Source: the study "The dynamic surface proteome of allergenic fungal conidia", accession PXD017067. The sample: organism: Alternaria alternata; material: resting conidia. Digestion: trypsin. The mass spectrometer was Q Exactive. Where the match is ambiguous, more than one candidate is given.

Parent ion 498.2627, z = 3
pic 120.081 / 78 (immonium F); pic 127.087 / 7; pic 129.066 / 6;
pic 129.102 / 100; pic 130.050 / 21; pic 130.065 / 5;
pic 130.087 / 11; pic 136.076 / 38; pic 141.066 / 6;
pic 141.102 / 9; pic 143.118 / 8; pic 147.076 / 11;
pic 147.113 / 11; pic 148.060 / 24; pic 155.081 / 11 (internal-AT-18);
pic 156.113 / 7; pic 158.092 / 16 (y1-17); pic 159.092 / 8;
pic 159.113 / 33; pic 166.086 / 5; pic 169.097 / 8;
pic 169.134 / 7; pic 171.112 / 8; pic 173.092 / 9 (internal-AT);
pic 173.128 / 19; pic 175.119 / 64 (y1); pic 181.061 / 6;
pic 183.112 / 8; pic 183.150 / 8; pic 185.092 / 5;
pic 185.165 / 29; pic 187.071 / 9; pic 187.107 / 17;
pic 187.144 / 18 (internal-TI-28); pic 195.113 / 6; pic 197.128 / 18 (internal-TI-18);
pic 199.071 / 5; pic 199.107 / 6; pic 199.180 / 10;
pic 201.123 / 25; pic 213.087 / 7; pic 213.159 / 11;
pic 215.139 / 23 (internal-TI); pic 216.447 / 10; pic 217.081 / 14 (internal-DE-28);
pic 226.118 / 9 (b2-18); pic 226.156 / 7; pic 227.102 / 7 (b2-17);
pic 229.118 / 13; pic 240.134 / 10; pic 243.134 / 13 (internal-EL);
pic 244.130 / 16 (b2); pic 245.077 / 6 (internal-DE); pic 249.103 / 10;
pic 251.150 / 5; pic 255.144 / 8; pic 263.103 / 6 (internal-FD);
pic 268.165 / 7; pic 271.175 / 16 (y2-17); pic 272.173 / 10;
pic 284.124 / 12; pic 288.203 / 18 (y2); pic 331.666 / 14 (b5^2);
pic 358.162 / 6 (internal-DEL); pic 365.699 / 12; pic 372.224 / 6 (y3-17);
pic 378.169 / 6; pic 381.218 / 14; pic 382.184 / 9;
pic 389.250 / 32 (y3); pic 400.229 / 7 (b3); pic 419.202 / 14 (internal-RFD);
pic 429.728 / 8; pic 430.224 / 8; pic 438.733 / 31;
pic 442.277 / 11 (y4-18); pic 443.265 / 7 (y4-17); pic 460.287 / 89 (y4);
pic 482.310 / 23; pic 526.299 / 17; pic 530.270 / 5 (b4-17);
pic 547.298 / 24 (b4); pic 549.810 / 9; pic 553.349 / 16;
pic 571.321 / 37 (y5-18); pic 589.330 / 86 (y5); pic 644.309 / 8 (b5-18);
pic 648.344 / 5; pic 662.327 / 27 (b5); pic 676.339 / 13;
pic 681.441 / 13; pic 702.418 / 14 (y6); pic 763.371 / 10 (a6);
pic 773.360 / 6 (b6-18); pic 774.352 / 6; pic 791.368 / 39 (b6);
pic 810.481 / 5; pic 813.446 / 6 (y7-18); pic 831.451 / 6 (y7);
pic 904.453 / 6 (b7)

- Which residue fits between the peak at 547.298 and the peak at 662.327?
  The observed gap, 115.029, agrees with the residue mass of aspartate (D), 115.027.

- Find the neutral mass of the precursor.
  1491.766 Da, the result of (m/z minus 1.00728) times 3.

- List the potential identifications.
  DKRFDELEATIR - 0.99

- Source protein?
  Eukaryotic translation initiation factor 3 subunit C (NIP1, A0A177DWE1, Alternaria alternata), residues 83 to 94.

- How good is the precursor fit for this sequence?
  By calculation the m/z is 498.2633, which means an error of -1.3 ppm.